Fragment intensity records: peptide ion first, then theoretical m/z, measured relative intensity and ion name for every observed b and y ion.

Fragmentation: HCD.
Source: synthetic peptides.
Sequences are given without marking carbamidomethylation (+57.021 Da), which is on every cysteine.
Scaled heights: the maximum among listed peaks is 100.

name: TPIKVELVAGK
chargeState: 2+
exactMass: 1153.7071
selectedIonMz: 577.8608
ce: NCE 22
mz: [147.113, 199.108, 204.134, 275.171, 312.192, 374.240, 440.287, 478.811, 487.324, 527.337, 539.355, 616.366, 668.398, 715.435, 781.482, 843.530, 880.550, 951.587, 956.614, 1008.609]
intensity: [54, 30, 52, 61, 49, 16, 38, 100, 11, 97, 31, 34, 23, 93, 11, 74, 49, 38, 44, 25]
ion: ["y1", "b2", "y2", "y3", "b3", "y4", "b4", "y9 2+", "y5", "y10 2+", "b5", "y6", "b6", "y7", "b7", "y8", "b8", "b9", "y9", "b10"]

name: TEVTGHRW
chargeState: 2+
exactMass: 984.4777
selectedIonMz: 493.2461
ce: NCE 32
mz: [205.097, 231.098, 278.143, 328.667, 330.166, 361.198, 378.201, 391.201, 431.214, 442.722, 498.257, 555.279, 656.326, 755.395, 781.395, 884.437]
intensity: [1, 99, 3, 12, 9, 7, 19, 2, 2, 5, 9, 43, 100, 78, 1, 5]
ion: ["y1", "b2", "y4 2+", "y5 2+", "b3", "y2", "y6 2+", "b7 2+", "b4", "y7 2+", "y3", "y4", "y5", "y6", "b7", "y7"]

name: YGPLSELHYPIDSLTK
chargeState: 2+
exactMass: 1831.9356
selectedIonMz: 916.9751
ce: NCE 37
mz: [147.113, 221.092, 248.160, 318.145, 361.245, 431.229, 448.277, 518.261, 530.759, 537.285, 563.304, 647.304, 676.388, 693.340, 760.388, 773.440, 806.933, 835.443, 897.446, 936.504, 1060.510, 1073.563, 1186.647, 1270.647, 1315.689, 1385.674, 1402.721, 1472.706, 1585.790]
intensity: [28, 7, 56, 22, 11, 4, 34, 2, 1, 2, 20, 5, 4, 2, 6, 100, 8, 4, 36, 37, 23, 19, 9, 2, 5, 4, 7, 3, 1]
ion: ["y1", "b2", "y2", "b3", "y3", "b4", "y4", "b5", "b9 2+", "y9 2+", "y5", "b6", "y6", "b12 2+", "b7", "y7", "y14 2+", "y15 2+", "b8", "y8", "b9", "y9", "y10", "b11", "y11", "b12", "y12", "b13", "b14"]

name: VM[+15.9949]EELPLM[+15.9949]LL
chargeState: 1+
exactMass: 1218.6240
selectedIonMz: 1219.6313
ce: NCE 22
mz: [392.221, 505.196, 602.358, 618.280, 715.333, 715.442, 828.417, 844.485, 973.527, 975.453, 1088.537]
intensity: [1, 2, 100, 8, 1, 9, 9, 2, 3, 19, 24]
ion: ["y3", "b4", "y5", "b5", "b6", "y6", "b7", "y7", "y8", "b8", "b9"]

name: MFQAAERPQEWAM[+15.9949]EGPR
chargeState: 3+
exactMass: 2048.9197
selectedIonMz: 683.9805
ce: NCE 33
mz: [165.100, 175.119, 272.172, 279.116, 329.193, 338.658, 407.175, 458.236, 478.212, 605.271, 608.774, 676.308, 686.825, 687.817, 751.346, 786.865, 822.383, 862.388, 886.413, 959.947, 991.430, 1216.542]
intensity: [9, 5, 2, 24, 23, 2, 17, 5, 4, 5, 4, 8, 9, 3, 15, 49, 100, 7, 74, 18, 2, 5]
ion: ["y3 2+", "y1", "y2", "b2", "y3", "y6 2+", "b3", "y4", "b4", "y5", "y10 2+", "y6", "y11 2+", "b11 2+", "y12 2+", "y13 2+", "y14 2+", "y7", "y15 2+", "y16 2+", "y8", "y10"]

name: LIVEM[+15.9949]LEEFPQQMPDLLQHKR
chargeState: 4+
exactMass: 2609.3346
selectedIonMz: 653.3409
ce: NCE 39
mz: [175.119, 220.640, 227.175, 303.214, 326.244, 341.211, 397.753, 440.273, 455.286, 497.601, 503.793, 568.331, 569.313, 602.322, 633.343, 681.415, 715.406, 745.898, 794.500, 819.433, 844.448, 909.526, 973.491, 1006.579, 1120.559, 1137.620, 1265.678, 1490.790]
intensity: [38, 3, 29, 16, 5, 5, 17, 29, 11, 12, 45, 42, 18, 17, 5, 25, 9, 17, 34, 3, 7, 18, 4, 100, 2, 22, 13, 3]
ion: ["y1", "y3 2+", "b2", "y2", "b3", "y5 2+", "y6 2+", "y3", "b4", "y12 3+", "y8 2+", "y4", "y9 2+", "b5", "y10 2+", "y5", "b6", "y12 2+", "y6", "y13 2+", "b7", "y7", "b8", "y8", "b9", "y9", "y10", "y12"]

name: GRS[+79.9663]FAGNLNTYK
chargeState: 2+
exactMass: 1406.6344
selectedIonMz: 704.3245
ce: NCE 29
mz: [147.113, 214.130, 310.176, 381.128, 411.224, 442.195, 499.216, 525.267, 549.740, 599.234, 638.351, 656.255, 675.814, 752.394, 770.298, 809.415, 880.452, 883.382, 997.425, 1027.521, 1098.473, 1194.519, 1261.536]
intensity: [78, 28, 100, 38, 61, 10, 11, 40, 45, 39, 29, 7, 14, 9, 40, 43, 36, 45, 49, 47, 28, 14, 23]
ion: ["y1", "b2", "y2", "b3", "y3", "b8 2+", "b9 2+", "y4", "b10 2+", "b5", "y5", "b6", "y11 2+", "y6", "b7", "y7", "y8", "b8", "b9", "y9", "b10", "y10", "b11"]

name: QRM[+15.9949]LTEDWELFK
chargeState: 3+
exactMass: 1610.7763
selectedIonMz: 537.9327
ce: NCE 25
mz: [147.113, 216.605, 273.147, 285.167, 294.181, 323.671, 361.697, 388.192, 407.265, 419.211, 432.202, 445.705, 483.732, 534.256, 536.308, 538.745, 545.286, 603.266, 646.334, 659.808, 722.387, 733.343, 742.366, 775.377, 837.414, 890.404, 966.457, 1067.504, 1076.483]
intensity: [26, 11, 17, 4, 35, 65, 15, 17, 33, 11, 22, 22, 4, 9, 54, 9, 41, 13, 26, 4, 59, 2, 7, 11, 100, 15, 91, 17, 2]
ion: ["y1", "b3 2+", "b4 2+", "b2", "y2", "b5 2+", "y5 2+", "b6 2+", "y3", "y6 2+", "b3", "b7 2+", "y7 2+", "y8 2+", "y4", "b8 2+", "b4", "b9 2+", "b5", "b10 2+", "y5", "b11 2+", "y11 2+", "b6", "y6", "b7", "y7", "y8", "b8"]

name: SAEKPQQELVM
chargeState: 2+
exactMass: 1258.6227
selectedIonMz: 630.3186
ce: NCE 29
mz: [150.058, 159.076, 249.127, 288.119, 385.196, 416.214, 449.717, 506.259, 641.325, 769.384, 898.427, 1011.511, 1110.579]
intensity: [27, 16, 33, 6, 6, 4, 55, 18, 7, 10, 82, 100, 15]
ion: ["y1", "b2", "y2", "b3", "b7 2+", "b4", "b8 2+", "b9 2+", "b6", "b7", "b8", "b9", "b10"]

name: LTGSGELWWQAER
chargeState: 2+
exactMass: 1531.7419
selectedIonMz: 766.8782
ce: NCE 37
mz: [175.119, 215.139, 304.162, 359.193, 375.199, 416.214, 438.212, 503.257, 545.257, 658.341, 689.337, 875.416, 988.500, 1117.542, 1174.564, 1261.596, 1318.617, 1419.665]
intensity: [43, 25, 11, 2, 29, 6, 1, 40, 8, 1, 100, 99, 57, 14, 30, 16, 56, 11]
ion: ["y1", "b2", "y2", "b4", "y3", "b5", "y6 2+", "y4", "b6", "b7", "y5", "y6", "y7", "y8", "y9", "y10", "y11", "y12"]

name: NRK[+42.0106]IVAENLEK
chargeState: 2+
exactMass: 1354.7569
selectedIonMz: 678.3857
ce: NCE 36
mz: [147.113, 271.151, 276.155, 327.208, 362.727, 389.239, 427.248, 441.257, 484.270, 503.282, 540.812, 554.341, 632.325, 653.409, 703.362, 724.446, 802.430, 853.489, 915.515, 967.532, 1080.616, 1085.620, 1209.659]
intensity: [40, 9, 26, 8, 8, 12, 7, 9, 8, 9, 9, 27, 4, 46, 6, 34, 6, 66, 3, 100, 17, 2, 27]
ion: ["y1", "b2", "y2", "b5 2+", "b6 2+", "y3", "b7 2+", "b3", "b8 2+", "y4", "b9 2+", "b4", "y5", "b5", "y6", "b6", "y7", "b7", "y8", "b8", "b9", "y9", "b10"]

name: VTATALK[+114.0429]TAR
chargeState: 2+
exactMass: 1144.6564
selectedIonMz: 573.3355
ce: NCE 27
mz: [175.119, 201.123, 246.156, 272.160, 347.204, 351.716, 373.208, 387.235, 437.759, 444.245, 473.277, 523.801, 557.329, 589.342, 702.426, 773.463, 799.467, 874.510, 900.515, 945.548, 971.552, 1046.595]
intensity: [8, 34, 8, 4, 23, 4, 12, 8, 20, 8, 44, 37, 5, 49, 65, 66, 7, 73, 3, 100, 3, 19]
ion: ["y1", "b2", "y2", "b3", "y3", "y5 2+", "b4", "y6 2+", "y7 2+", "b5", "y8 2+", "y9 2+", "b6", "y4", "y5", "y6", "b7", "y7", "b8", "y8", "b9", "y9"]

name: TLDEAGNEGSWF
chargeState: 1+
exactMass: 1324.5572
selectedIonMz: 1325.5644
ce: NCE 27
mz: [330.166, 459.209, 530.246, 701.310, 739.305, 796.326, 830.353, 867.363, 887.374, 974.406, 1160.485]
intensity: [22, 38, 29, 38, 22, 44, 100, 31, 23, 26, 28]
ion: ["b3", "b4", "b5", "b7", "y6", "y7", "b8", "y8", "b9", "b10", "b11"]